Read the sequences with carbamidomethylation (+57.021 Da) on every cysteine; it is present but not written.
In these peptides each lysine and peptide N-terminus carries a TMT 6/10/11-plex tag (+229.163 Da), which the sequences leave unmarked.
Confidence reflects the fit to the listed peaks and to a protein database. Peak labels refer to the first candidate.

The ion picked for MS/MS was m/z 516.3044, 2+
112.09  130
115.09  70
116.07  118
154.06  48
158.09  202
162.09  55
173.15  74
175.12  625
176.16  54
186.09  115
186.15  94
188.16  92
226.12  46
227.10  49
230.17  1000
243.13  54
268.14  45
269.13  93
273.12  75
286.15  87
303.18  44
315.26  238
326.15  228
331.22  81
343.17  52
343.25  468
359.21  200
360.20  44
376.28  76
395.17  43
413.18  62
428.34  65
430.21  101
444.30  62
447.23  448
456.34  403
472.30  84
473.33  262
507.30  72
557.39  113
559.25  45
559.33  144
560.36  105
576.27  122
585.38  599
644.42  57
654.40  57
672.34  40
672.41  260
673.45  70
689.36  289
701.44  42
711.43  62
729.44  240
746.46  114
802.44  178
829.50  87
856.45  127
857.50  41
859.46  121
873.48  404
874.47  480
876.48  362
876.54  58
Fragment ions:
| m/z | ion |
|---|---|
| 175.12 | y1 |
| 303.18 | y2 |
| 360.20 | y3 |
| 447.23 | y4 |
| 576.27 | y5 |
| 689.36 | y6 |
| 343.25 | b1 |
| 456.34 | b2 |
| 585.38 | b3 |
| 672.41 | b4 |
| 729.44 | b5 |
| 857.50 | b6 |
| 158.09 | y1-NH3 |
| 286.15 | y2-NH3 |
| 343.17 | y3-NH3 |
| 430.21 | y4-NH3 |
| 559.25 | y5-NH3 |
| 654.40 | b4-H2O |
| 711.43 | b5-H2O |
| 315.26 | a1 |
| 428.34 | a2 |
| 557.39 | a3 |
| 644.42 | a4 |
| 701.44 | a5 |
| 829.50 | a6 |
| 507.30 | precursor-H2O++ |
| 186.09 | internal GQ |
| 243.13 | internal LE |
| 273.12 | internal SGQ |
| 112.09 | Imm-R-NH3 |
| 230.17 | tag ion |
Peptide call: LLESGQR, very high, 99%
Mods: only the fixed ones | Elemental formula: C41[13C]4H79N12[15N]O14 | Theoretical neutral mass: 1030.5974 Da | Matched intensity: 60% | Bond coverage: 6 of 6 | Source protein: Obg-like ATPase 1 (OLA1, P38219) | Stretches of unproven order: none

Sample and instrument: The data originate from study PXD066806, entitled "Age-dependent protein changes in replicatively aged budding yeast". The biological source of the sample is Saccharomyces cerevisiae. Sample details: strain: BY4743 (diploid); material: isolated nuclei. Proteolysis was carried out with trypsin. Note that the instrument was Q Exactive.